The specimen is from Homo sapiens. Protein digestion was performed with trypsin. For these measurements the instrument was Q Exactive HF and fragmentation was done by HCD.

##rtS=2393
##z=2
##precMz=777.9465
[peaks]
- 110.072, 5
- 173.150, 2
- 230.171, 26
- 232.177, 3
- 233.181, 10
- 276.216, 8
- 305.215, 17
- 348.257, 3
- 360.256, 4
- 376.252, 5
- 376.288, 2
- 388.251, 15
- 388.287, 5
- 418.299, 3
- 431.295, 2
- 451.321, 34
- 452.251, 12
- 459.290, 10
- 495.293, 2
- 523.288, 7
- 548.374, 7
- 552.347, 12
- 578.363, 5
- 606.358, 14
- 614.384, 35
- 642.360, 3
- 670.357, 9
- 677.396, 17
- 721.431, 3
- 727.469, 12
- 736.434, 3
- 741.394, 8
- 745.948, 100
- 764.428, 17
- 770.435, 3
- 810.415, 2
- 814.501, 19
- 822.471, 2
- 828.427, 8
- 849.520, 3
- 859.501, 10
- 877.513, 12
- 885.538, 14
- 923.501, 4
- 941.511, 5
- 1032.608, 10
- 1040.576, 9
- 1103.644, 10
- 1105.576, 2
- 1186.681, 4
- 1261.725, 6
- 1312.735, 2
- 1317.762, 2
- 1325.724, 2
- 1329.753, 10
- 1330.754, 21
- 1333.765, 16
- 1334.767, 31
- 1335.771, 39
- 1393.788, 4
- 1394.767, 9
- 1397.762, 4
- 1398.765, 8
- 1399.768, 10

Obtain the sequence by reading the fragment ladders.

The precursor, m/z 777.9465 with charge state 2+, has neutral mass 1553.878 Da.

y ladder (C-terminus first), start = water + proton (19.018):
y1 451.321: +432.303 = K(+304.21)
y2 614.384: +163.063 = Y
y3 727.469: +113.085 = L/I
y4 814.501: +87.032 = S
y5 885.538: +71.037 = A
y6 1032.608: +147.070 = F
y7 1103.644: +71.036 = A
Subtract the last y ion from the whole peptide (MH+): 451.24 = M(+15.99) with the terminal +304.21

From the N-terminus, the b series, with one proton (1.007) as its origin:
b1 452.251: +451.244 = M(+15.99) with the terminal +304.21
b2 523.288: +71.037 = A
b3 670.357: +147.069 = F
b4 741.394: +71.037 = A
b5 828.427: +87.033 = S
b6 941.511: +113.084 = L/I
Interval from the last b ion to the full peptide (MH+ less H2O): 595.36 = a gap that may be K(+304.21) + Y (this step gives no order)

Answer: the peptide is (+304.21)-M(+15.99)AFASIYK(+304.21), with calculated mass 1553.877 Da. The ladders do not distinguish L from I.

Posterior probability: 99%
Interpreted peaks:
- 305.22: whole tag
- 451.32: y1
- 452.25: b1
- 459.29: b2-CH4SO
- 495.29: a2
- 523.29: b2
- 606.36: b3-CH4SO
- 614.38: y2
- 642.36: a3
- 670.36: b3
- 677.40: b4-CH4SO
- 727.47: y3
- 741.39: b4
- 745.95: precursor-CH4SO++
- 764.43: b5-CH4SO
- 810.42: b5-H2O
- 814.50: y4
- 828.43: b5
- 877.51: b6-CH4SO
- 885.54: y5
- 923.50: b6-H2O
- 941.51: b6
- 1032.61: y6
- 1040.58: b7-CH4SO
- 1103.64: y7